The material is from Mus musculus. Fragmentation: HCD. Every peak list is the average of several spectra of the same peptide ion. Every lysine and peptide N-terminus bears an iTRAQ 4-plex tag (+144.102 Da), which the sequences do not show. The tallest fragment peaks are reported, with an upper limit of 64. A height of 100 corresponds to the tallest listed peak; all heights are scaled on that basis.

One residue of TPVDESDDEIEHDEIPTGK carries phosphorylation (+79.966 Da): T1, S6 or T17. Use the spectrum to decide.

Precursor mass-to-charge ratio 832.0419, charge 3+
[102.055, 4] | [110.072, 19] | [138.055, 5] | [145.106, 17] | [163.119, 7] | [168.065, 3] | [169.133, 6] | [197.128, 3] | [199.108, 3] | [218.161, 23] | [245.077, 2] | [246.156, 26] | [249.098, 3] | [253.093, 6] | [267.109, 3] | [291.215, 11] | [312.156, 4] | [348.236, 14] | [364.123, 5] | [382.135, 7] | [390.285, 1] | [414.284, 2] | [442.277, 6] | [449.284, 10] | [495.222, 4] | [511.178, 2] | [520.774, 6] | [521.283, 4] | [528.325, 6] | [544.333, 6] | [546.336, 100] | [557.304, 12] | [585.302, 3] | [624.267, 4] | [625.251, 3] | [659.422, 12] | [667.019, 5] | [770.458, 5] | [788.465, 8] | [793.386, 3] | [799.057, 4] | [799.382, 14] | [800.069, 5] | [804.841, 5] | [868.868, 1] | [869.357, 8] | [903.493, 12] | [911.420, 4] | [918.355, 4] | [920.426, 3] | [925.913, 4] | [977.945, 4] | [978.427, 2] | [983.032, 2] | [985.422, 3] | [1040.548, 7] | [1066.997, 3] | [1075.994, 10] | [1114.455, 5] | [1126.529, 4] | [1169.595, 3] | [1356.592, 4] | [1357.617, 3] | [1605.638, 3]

A modification at S6 accounts for b1 at 246.156, b3 at 442.277 and b4 at 557.304, whereas one at T1 does not. y4 at 546.336, y5 at 659.422 and y7 at 903.493 can be matched with the modification on S6, but not with it on T17. The modification is assigned to S6: TPVDES[+79.9663]DDEIEHDEIPTGK.

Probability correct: 99%
Explained peaks:
- y4, 546.336
- b1, 246.156
- a1, 218.161
- H immonium, 110.072
- p-H3PO4+++, 799.382
- y2, 348.236
- b4, 557.304
- y5, 659.422
- y7, 903.493
- y1, 291.215
- y18-H3PO4++, 1075.994
- y3, 449.284
- b14-H3PO4++, 869.357
- y6, 788.465
- int(EHD), 382.135
- y8, 1040.548
- y8++, 520.774
- y4-H2O, 528.325
- b3, 442.277
- int(HD), 253.093
- int(PV-CO), 169.133
- b13-H3PO4++, 804.841
- b9-H3PO4, 1114.455
- y6-H2O, 770.458
- int(EHD-H2O), 364.123
- E immonium, 102.055
- b11-H3PO4, 1356.592
- y8++ 13C, 521.283
- y16-H3PO4++, 977.945
- int(PVD), 312.156
- b14++, 918.355
- int(IEHD), 495.222
- b15-H3PO4++, 925.913
- int(PT), 199.108
- y9, 1169.595
- int(EH), 267.109
- y15-H3PO4++, 920.426
- y9++, 585.302
- b11-H3PO4 13C, 1357.617
- int(PV), 197.128
- b8-H3PO4, 985.422
- int(EH-H2O), 249.098
- int(EHDE), 511.178
- a3, 414.284
- int(DE), 245.077